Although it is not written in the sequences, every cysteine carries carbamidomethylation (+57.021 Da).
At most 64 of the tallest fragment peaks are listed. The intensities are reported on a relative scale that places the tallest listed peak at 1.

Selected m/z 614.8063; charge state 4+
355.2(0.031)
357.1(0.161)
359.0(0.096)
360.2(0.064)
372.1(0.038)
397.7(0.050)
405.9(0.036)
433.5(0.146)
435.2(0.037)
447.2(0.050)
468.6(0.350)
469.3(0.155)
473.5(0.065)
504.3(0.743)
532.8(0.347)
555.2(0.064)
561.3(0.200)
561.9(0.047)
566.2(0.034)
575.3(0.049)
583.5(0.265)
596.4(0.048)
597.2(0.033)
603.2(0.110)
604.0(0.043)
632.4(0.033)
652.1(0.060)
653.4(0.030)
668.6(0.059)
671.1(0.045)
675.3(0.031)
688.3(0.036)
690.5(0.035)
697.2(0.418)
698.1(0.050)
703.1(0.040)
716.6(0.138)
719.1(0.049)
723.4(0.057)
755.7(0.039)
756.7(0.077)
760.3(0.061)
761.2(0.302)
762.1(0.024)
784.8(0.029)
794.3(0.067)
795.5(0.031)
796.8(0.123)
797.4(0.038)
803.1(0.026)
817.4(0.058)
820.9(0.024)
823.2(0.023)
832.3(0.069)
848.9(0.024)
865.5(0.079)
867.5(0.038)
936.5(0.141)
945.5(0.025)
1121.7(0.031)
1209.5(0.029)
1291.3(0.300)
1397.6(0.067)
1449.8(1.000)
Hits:
  PGGLGGAAAAAAAAGGLGGYGAGQQGSGQR, 99%
Modified residues: none
Chemical formula: C101H162N36O36
Theoretical neutral mass: 2455.1952 Da
Cleavages seen: 14 of 29
Order taken from the database: P1-A10, L17-G18, G19-Y20, G21-A22, S27-R30
Peak labels:
| m/z | ion |
|---|---|
| 1449.8 | y16 |
| 504.3 | y5 |
| 697.2 | y15++ |
| 532.8 | b15++ |
| 761.2 | y17++ |
| 583.5 | y12++ |
| 561.3 | b16++ |
| 433.5 | b12++ |
| 936.5 | b13 |
| 716.6 | y16-H2O++ |
| 796.8 | y18++ |
| 865.5 | b12 |
| 794.3 | b11 |
| 760.3 | y7 |
| 817.4 | y8 |
| 723.4 | b10 |
| 447.2 | y4 |
| 867.5 | y20++ |
| 632.4 | y6 |
| 1121.7 | b16 |
| 945.5 | y10 |

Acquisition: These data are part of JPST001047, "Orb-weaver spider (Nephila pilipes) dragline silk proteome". The specimen is from Nephila pilipes. Recorded for this sample: material: dragline silk. The protease here was trypsin. Recorded on LTQ Orbitrap. Fragments were measured at unit resolution, so match them within 0.5 m/z.